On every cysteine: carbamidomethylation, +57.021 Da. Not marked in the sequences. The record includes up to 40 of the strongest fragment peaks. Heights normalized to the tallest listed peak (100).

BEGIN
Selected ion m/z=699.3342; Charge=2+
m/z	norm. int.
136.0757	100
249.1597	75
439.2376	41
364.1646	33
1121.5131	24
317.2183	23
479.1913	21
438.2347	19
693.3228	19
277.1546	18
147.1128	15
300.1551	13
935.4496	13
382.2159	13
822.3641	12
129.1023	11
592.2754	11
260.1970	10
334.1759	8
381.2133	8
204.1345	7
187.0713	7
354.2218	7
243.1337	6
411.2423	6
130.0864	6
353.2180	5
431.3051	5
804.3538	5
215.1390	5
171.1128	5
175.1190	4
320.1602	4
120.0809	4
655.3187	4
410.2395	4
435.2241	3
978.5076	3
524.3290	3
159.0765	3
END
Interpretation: YLGELETLDCGK, probability 70% / YLADLETLDCGK, probability 30%
The evidence is split between these peptides.
Precursor neutral mass: 1396.654 Da
Fragment ions, assuming the first: 129.1023 = y1-H2O | 130.0864 = y1-NH3 | 136.0757 = Imm-Y | 147.1128 = y1 | 159.0765 = internal-GE-CO | 171.1128 = internal-LG | 187.0713 = internal-GE | 204.1345 = y2 | 215.1390 = internal-TL | 243.1337 = internal-EL | 249.1597 = a2 | 277.1546 = b2 | 300.1551 = internal-LGE | 334.1759 = b3 | 364.1646 = y3 | 479.1913 = y4 | 592.2754 = y5 | 693.3228 = y6 | 804.3538 = y7-H2O | 822.3641 = y7 | 935.4496 = y8 | 1121.5131 = y10

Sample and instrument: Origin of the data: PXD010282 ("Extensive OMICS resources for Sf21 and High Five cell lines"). Organisms in this study: Spodoptera frugiperda and Trichoplusia ni. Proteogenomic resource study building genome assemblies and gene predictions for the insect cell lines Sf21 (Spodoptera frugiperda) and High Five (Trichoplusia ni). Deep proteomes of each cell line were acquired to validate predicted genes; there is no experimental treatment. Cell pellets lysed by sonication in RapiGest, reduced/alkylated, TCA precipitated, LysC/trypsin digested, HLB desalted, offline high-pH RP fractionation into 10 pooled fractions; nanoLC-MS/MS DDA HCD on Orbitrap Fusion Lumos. Experimental condition: strain: Sf21; material: cells; extract: tryptic peptides, high pH reversed-phase prefractionated; method: MaxQuant Andromeda peak list, HCD FTMS. Proteins were proteolysed with trypsin. Fragments with a clear isotope pattern were recalculated as singly charged ions.